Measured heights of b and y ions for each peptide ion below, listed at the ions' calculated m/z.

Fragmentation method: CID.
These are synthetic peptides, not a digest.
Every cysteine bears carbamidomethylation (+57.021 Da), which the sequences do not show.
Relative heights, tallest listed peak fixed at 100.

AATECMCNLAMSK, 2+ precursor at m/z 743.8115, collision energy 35
234.145	18	y2
244.129	34	b3
365.185	42	y3
373.172	5	b4
436.222	42	y4
533.202	11	b5
549.307	16	y5
557.729	18	y9 2+
622.251	34	y10 2+
663.349	37	y6
664.243	39	b6
672.774	100	y11 2+
708.293	18	y12 2+
823.380	61	y7
824.274	29	b7
938.316	5	b8
954.421	42	y8
1051.401	32	b9
1114.451	66	y9
1122.438	34	b10
1243.494	18	y10
1253.478	32	b11
1340.510	16	b12
1344.542	5	y11

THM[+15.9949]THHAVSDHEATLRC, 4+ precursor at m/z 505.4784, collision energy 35
179.048	1	y1
239.114	15	b2
312.632	3	b5 2+
335.150	11	y2
375.184	3	y6 2+
381.161	17	b6 2+
386.149	3	b3
416.680	13	b7 2+
424.184	48	b11 3+
443.714	23	y7 2+
448.234	10	y3
466.214	61	b8 2+
467.198	100	b12 3+
487.197	4	b4
490.877	51	b13 3+
511.572	3	y13 3+
524.560	4	b14 3+
545.255	14	y14 3+
549.281	34	y4
567.243	48	b10 2+
594.277	63	y10 2+
614.288	14	b16 3+
620.318	68	y5
624.256	13	b5
629.796	37	y11 2+
635.773	25	b11 2+
639.953	7	y16 3+
698.325	8	y12 2+
749.361	20	y6
1133.479	1	b10

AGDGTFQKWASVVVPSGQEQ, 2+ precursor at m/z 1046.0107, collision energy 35
548.231	1	y5
645.284	95	y6
744.352	48	y7
805.384	3	b8
843.421	15	y8
844.426	9	b17 2+
845.433	3	y15 2+
908.455	1	b18 2+
924.468	2	y17 2+
942.489	4	y9
972.976	6	b19 2+
981.981	1	y18 2+
991.463	3	b9
1010.492	1	y19 2+
1029.521	7	y10
1062.500	5	b10
1100.558	2	y11
1149.532	6	b11
1248.601	23	b12
1286.638	2	y12
1347.669	45	b13
1414.733	1	y13
1446.738	100	b14
1543.790	1	b15

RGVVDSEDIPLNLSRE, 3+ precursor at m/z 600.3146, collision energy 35
304.162	8	y2
309.664	1	y5 2+
372.188	2	b7 2+
391.194	16	y3
412.267	3	b4
414.732	100	y7 2+
429.701	16	b8 2+
471.274	7	y8 2+
486.243	65	b9 2+
504.278	9	y4
527.294	15	b5
528.788	3	y9 2+
534.770	10	b10 2+
591.312	8	b11 2+
618.321	17	y5
648.333	11	b12 2+
704.875	41	b13 2+
731.405	6	y6
743.368	4	b7
743.873	2	y13 2+
748.391	20	b14 2+
793.407	1	y14 2+
826.442	50	b15 2+
828.457	70	y7
858.395	48	b8
941.541	1	y8
971.479	57	b9

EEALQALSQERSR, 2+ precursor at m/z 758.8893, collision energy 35
259.092	3	b2
262.151	7	y2
330.130	7	b3
418.252	14	y3
443.214	2	b4
473.757	3	y8 2+
537.786	3	y9 2+
547.295	2	y4
594.328	7	y10 2+
629.847	100	y11 2+
642.309	5	b6
694.368	38	y12 2+
762.385	2	y6
875.469	5	y7
946.506	5	y8
1074.565	3	y9
1099.527	3	b10
1255.628	5	b11
1342.660	7	b12

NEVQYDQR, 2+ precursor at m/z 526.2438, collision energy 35
175.119	3	y1
244.093	59	b2
303.178	31	y2
343.161	66	b3
355.167	2	y5 2+
404.701	7	y6 2+
418.204	21	y3
469.222	4	y7 2+
471.220	15	b4
581.268	52	y4
634.283	11	b5
709.326	95	y5
749.310	18	b6
808.395	100	y6
877.369	4	b7

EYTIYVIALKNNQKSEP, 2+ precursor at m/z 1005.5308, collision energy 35
394.161	1	b3
460.240	3	y4
507.245	2	b4
588.299	4	y5
670.308	2	b5
670.880	2	y12 2+
702.342	4	y6
711.885	1	b12 2+
752.412	2	y13 2+
769.377	11	b6
775.914	2	b13 2+
816.385	6	y7
839.962	10	b14 2+
859.478	4	y15 2+
882.461	4	b7
883.478	22	b15 2+
941.009	11	y16 2+
944.480	13	y8
947.999	100	b16 2+
953.498	9	b8
1057.564	10	y9
1066.582	7	b9
1128.601	12	y10
1241.685	12	y11
1308.720	2	b11
1340.753	5	y12
1422.763	2	b12
1503.817	4	y13
1550.821	4	b13
1678.916	1	b14

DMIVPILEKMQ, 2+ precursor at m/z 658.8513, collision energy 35
247.075	10	b2
360.159	32	b3
406.212	4	y3
429.741	4	y7 2+
459.227	32	b4
479.276	5	y8 2+
535.254	6	y4
556.280	1	b5
585.817	3	b10 2+
601.338	2	y10 2+
648.339	4	y5
669.364	1	b6
761.423	1	y6
782.448	4	b7
858.475	100	y7
911.491	5	b8
957.544	10	y8
1039.586	2	b9
1070.628	2	y9
1170.626	6	b10